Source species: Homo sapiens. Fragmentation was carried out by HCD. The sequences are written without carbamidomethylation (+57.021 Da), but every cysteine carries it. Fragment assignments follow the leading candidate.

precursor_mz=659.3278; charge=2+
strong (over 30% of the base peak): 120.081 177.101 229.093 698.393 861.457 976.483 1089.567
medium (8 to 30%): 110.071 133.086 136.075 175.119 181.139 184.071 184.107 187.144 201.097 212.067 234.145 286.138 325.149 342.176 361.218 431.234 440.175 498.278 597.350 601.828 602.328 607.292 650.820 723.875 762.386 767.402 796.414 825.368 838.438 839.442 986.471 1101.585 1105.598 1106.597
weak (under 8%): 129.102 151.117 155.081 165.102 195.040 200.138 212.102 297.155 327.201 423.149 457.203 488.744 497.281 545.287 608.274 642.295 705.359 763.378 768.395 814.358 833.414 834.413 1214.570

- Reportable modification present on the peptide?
  No, none.

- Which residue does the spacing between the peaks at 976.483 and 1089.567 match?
  The residue mass of leucine or isoleucine (L/I) is 113.084, which matches the gap of 113.084.

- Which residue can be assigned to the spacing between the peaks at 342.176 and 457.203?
  They sit 115.027 apart, and that matches aspartate (D) (residue mass 115.027).

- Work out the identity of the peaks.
  y1 at 175.12, y3 at 361.22, y4 at 498.28, y5 at 597.35, y6 at 698.39, y7 at 861.46, y7²⁺ at 431.23, y8 at 976.48, y8²⁺ at 488.74, y9 at 1089.57, y9²⁺ at 545.29, b2 at 229.09, b3 at 342.18, b4 at 457.20, b2-NH3 at 212.07, b3-NH3 at 325.15, b4-NH3 at 440.18, a2 at 201.10, precursor-NH3²⁺ at 650.82, Imm-H at 110.07, Imm-Y at 136.08

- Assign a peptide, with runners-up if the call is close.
  * NNIDYTVHSVR (firm, 99%)

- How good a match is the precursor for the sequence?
  The m/z should be 659.3309 in theory, so the error is -4.8 ppm.

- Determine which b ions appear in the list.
  b2, b3 and b4.